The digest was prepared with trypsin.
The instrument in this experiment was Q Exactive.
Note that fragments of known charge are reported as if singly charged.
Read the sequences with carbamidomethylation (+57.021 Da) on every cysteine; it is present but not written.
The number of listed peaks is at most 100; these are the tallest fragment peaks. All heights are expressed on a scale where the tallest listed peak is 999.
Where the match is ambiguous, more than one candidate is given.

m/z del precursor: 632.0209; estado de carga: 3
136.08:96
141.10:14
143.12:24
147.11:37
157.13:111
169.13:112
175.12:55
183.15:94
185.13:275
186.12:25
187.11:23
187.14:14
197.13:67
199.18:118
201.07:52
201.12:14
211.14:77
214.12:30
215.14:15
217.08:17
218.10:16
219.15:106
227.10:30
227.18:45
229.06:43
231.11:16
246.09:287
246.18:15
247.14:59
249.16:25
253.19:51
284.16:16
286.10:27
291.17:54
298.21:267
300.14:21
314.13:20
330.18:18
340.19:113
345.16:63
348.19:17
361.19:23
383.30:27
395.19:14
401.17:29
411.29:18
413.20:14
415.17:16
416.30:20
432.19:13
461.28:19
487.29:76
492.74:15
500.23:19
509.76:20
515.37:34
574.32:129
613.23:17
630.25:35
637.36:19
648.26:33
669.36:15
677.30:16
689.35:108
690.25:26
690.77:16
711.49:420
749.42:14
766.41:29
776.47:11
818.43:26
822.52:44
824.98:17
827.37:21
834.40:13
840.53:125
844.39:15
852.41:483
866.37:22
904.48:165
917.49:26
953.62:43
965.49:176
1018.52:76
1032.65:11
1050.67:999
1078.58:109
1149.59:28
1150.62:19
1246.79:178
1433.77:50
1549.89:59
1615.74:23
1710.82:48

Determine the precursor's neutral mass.
1893.041 Da, from (m/z − 1.00728) × 3.

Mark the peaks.
y1 +R (175.12), y3 +IK (416.30), y4 +V (515.37), y6 +PV (711.49), y7 +E (840.53), y8 +L (953.62), y9 +P (1050.67), y11 +PV (1246.79), y14 +SSE (1549.89), y15^2+ +V (824.98), b2 +MN (246.09), b3 +V (345.16), b4 +S (432.19), b8 (844.39), y7-H2O (822.52), y9-H2O (1032.65), b2-NH3 (229.06), b4-NH3 (415.17), b6-H2O (630.25), a2 (218.10), internal SEP (314.13), internal PLE (340.19), internal SSEP (401.17), internal SEPV (413.20)

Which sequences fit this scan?
MNVSSEPVPLEPVVIKR
Estimated probability: 99%
Not ruled out: n/a

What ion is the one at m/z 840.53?
m/z 840.53 is y7: the last 7 residues (EPVVIKR), charge 1+.

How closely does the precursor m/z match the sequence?
The calculated m/z is 632.0204, so the error is +0.8 ppm.

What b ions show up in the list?
b2, b3, b4 and b8.